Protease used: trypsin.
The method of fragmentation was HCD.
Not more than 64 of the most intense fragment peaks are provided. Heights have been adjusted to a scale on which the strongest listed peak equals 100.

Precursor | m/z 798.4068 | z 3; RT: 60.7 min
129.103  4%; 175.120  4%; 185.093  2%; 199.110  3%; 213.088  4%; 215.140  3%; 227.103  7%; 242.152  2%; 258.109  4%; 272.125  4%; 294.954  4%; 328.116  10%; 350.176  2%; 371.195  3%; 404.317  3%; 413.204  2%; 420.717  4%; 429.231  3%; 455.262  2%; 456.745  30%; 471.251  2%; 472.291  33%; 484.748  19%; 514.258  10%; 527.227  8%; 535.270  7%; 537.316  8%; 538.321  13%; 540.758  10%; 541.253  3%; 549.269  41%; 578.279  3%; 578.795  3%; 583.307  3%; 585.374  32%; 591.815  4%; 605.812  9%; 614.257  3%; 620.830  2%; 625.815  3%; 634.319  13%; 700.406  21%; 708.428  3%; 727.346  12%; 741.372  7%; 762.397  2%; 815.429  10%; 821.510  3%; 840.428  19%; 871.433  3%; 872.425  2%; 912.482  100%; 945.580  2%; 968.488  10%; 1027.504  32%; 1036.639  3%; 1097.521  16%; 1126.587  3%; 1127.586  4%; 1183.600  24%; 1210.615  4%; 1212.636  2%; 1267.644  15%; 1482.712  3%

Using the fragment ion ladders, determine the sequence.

The precursor, m/z 798.4068 with charge state 3+, has neutral mass 2392.199 Da.

We read the y series from the C-terminus, starting from water plus a proton (19.018):
y1 175.120: +156.102 = R
y? 472.291: +297.171 = an unresolved gap
y? 585.374: +113.083 = L/I
y? 700.406: +115.032 = D
y? 815.429: +115.023 = D
y? 912.482: +97.053 = P
y? 1027.504: +115.022 = D
y? 1126.587: +99.083 = V
y? 1183.600: +57.013 = G
From the last y ion to the intact peptide (MH+): 1209.61 = an unresolved gap

b ladder from the N-terminus, baseline proton = 1.007:
b2 227.103: +226.096 = tentatively E + P, order unknown
b4 527.227: +300.124 = tentatively H + Y, or N + W, order unknown
b5 614.257: +87.030 = S
b6 727.346: +113.089 = L/I
b7 840.428: +113.082 = L/I
b8 968.488: +128.060 = Q
b9 1097.521: +129.033 = E
b10 1210.615: +113.094 = L/I
b11 1267.644: +57.029 = G

Putting the steps together: [226.096][300.124]SLLQELGVDPDDL[297.171]R. This is not a full sequence. Any L could be I.

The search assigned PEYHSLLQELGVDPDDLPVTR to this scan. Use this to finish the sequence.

226.096 Da is PE, whose residues add up to 226.095.
300.124 Da is YH, whose residues add up to 300.122.
297.171 Da is PVT, whose residues add up to 297.169.
Its calculated mass is 2392.191 Da, and the precursor gives 2392.199.

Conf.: almost certain, 99%
Peak annotations: y1 (175.120), internal DP-CO (185.093), a2 (199.110), internal DP (213.088), b2 (227.103), internal LQ (242.152), internal QE (258.109), internal GVD (272.125), internal DPD (328.116), internal LQE (371.195), b7(2+) (420.717), y4-NH3 (455.262), y8(2+) (456.745), y4 (472.291), b8(2+) (484.748), y9(2+) (514.258), b4 (527.227), b9-NH3(2+) (540.758), b9(2+) (549.269), y5 (585.374), b10(2+) (605.812), b5 (614.257), b11-NH3(2+) (625.815), b11(2+) (634.319), y6 (700.406), b6 (727.346), b13(2+) (741.372), y7 (815.429), b7 (840.428), y8 (912.482), b8 (968.488), y9 (1027.504), b9 (1097.521), y10 (1126.587), y10 M+1 (1127.586), y11 (1183.600), b10 (1210.615), b11 (1267.644)